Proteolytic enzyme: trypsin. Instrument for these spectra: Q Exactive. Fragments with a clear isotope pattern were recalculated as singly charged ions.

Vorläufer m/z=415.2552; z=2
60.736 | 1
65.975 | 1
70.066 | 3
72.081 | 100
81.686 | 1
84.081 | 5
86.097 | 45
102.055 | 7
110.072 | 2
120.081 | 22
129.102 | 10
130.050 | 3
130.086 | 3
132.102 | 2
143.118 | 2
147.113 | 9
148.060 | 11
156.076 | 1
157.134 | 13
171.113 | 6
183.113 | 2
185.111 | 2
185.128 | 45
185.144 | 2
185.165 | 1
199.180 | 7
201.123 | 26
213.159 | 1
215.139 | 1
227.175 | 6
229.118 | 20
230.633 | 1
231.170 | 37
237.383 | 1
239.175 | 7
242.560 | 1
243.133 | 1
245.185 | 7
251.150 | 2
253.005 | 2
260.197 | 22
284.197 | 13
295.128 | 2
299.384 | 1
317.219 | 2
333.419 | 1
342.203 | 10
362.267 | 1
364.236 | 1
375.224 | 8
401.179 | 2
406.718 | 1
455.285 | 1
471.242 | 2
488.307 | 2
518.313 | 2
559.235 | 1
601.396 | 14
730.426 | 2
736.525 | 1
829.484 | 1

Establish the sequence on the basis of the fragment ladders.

Precursor: m/z 415.2552; charge: 2+; neutral mass: 828.496 Da.

The y series is read from the C-terminus and starts from water plus a proton (19.018):
y1 147.113: +128.095 = K
y2 260.197: +113.084 = L/I
y3 375.224: +115.027 = D
y4 488.307: +113.083 = L/I
y5 601.396: +113.089 = L/I
Remaining mass between the last y ion and MH+: 228.11 = maybe D + L/I, or E + V, or M + P; order not shown

Here is the b series, read from the N-terminus and starting from a proton (1.007):
b2 229.118: +228.111 = maybe D + L/I, or E + V, or M + P; order not shown
b3 342.203: +113.085 = L/I
b4 455.285: +113.082 = L/I
(MH+ - H2O) less the final b ion: 356.21 = a gap of unknown composition

From these steps alone: <gap 228.111>LLDLK. L stands for leucine or isoleucine, which have the same mass.

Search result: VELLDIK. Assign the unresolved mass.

Gap 228.111 -> VE (228.111)
Calculated mass 828.496 Da; observed 828.496 Da.

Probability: 99%
Annotation:
- 72.08: imm V
- 84.08: imm K-NH3
- 86.10: imm L/I
- 102.06: imm E
- 129.10: y1-H2O
- 130.09: y1-NH3
- 147.11: y1
- 199.18: LL-CO internal
- 201.12: a2
- 215.14: EL-CO internal
- 227.18: LL internal
- 229.12: b2
- 243.13: EL internal
- 260.20: y2
- 342.20: b3
- 375.22: y3
- 455.29: b4
- 471.24: ELLD internal
- 488.31: y4
- 601.40: y5